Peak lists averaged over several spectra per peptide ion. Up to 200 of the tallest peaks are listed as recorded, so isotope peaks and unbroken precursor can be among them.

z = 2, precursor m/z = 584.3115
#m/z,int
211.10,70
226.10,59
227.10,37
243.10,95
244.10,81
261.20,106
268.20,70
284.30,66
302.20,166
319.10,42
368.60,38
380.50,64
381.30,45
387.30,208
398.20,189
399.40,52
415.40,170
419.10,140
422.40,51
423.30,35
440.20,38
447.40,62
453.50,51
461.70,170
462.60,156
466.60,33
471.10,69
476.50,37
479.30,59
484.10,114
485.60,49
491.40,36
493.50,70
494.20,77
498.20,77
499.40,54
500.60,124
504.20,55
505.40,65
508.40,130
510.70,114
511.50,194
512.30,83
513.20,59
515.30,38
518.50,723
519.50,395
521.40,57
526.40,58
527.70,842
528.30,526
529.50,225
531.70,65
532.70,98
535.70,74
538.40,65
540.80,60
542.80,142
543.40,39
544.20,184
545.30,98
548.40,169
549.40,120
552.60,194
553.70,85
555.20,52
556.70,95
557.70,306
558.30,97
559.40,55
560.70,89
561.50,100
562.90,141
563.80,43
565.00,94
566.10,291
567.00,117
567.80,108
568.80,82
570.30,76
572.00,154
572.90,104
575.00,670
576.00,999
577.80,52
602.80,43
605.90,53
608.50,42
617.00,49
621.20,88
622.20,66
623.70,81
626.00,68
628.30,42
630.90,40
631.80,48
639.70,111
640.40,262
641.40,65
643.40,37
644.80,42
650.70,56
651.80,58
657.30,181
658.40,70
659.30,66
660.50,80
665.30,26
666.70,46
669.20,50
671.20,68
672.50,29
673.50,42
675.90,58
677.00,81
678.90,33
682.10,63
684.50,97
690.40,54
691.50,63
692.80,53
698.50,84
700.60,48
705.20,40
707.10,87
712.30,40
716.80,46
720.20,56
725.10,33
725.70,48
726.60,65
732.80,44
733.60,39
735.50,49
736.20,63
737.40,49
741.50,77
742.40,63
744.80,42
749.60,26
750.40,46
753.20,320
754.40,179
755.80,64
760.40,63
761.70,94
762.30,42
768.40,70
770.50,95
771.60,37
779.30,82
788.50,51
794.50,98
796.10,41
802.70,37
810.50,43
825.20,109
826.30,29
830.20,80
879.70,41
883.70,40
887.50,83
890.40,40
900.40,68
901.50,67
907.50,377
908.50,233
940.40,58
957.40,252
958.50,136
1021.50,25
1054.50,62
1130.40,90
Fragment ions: 261.20 [y2 +QN] | 398.20 [y3 +H] | 640.40 [y5 +EI] | 753.20 [y6 +I] | 900.40 [y7 +F] | 957.40 [y8 +G] | 1054.50 [y9 +P] | 527.70 [y9^2] | 211.10 [b2 +LP] | 268.20 [b3 +G] | 415.40 [b4 +F] | 528.30 [b5 +I] | 657.30 [b6 +E] | 770.50 [b7 +I] | 907.50 [b8 +H] | 518.50 [b9^2 +Q] | 243.10 [y2-18] | 387.30 [a4] | 575.00 [precursor-18^2] | 399.40 [y3 isotope] | 641.40 [y5 isotope] | 658.40 [b6 isotope] | 771.60 [b7 isotope] | 908.50 [b8 isotope] | 958.50 [y8 isotope]
Matches:
- LPGFIEIHQN - near certain, 99%
Mods: none | Intensity explained: 32% | Bonds covered: 9 of 9 | Protein: FACT complex subunit spt16 (spt16, O94267) | Protein positions: 677-686

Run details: Organism of origin: Schizosaccharomyces pombe. Frag. method: CID. MS2 resolution: low (0.5 m/z tolerance).